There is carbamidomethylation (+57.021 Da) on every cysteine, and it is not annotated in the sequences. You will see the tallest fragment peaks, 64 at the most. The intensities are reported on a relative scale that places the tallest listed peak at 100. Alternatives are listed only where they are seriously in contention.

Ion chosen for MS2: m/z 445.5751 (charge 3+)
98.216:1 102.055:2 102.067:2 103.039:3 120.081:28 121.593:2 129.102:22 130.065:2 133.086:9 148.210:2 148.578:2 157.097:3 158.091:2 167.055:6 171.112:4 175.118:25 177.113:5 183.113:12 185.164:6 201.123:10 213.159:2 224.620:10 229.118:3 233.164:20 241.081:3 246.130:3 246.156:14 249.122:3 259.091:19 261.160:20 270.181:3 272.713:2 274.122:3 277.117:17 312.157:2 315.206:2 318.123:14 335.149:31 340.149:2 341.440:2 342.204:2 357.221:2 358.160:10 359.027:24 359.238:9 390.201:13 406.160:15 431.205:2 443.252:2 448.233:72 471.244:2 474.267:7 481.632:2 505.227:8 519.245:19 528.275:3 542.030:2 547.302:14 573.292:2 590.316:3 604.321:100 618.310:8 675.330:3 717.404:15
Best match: LFEEVLGVICR (99%)
PTMs: only the fixed ones | Elemental formula: C60H99N15O17S | Monoisotopic mass: 1333.7064 Da | Explained intensity: 81% | Protein: Unhealthy ribosome biogenesis protein 2 homolog (URB2, Q14146) | Protein positions: 469-479 | Order not shown by the fragments: L1-F2
Ion assignments:
ion	m/z
Imm-E	102.055
Imm-F	120.081
internal-GV-CO	129.102
internal-GV	157.097
y1-NH3	158.091
internal-LG	171.112
y1	175.118
internal-VL-CO	185.164
internal-EV-CO	201.123
internal-VL	213.159
y3++	224.620
internal-EV	229.118
a2	233.164
internal-EE-H2O	241.081
internal-FE-CO	249.122
internal-EE	259.091
b2	261.160
internal-VLG	270.181
internal-IC	274.122
internal-FE	277.117
y2-NH3	318.123
y2	335.149
internal-EEV-H2O	340.149
internal-EVL	342.204
internal-EEV	358.160
b3	390.201
internal-FEE	406.160
y3-NH3	431.205
y3	448.233
internal-EEVL	471.244
internal-FEEV	505.227
b4	519.245
y4	547.302
a5	590.316
y5	604.321
b5	618.310
y6	717.404

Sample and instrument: The origin of the sample is Homo sapiens. Conditions of this sample: strain: K562; treatment: none (nuclear proteome); extract: nuclear extract, FASP digest; method: label-free, SAX fractionation; fraction: SAX pH 3. Enzyme used for proteolysis: trypsin. Fragmentation: HCD.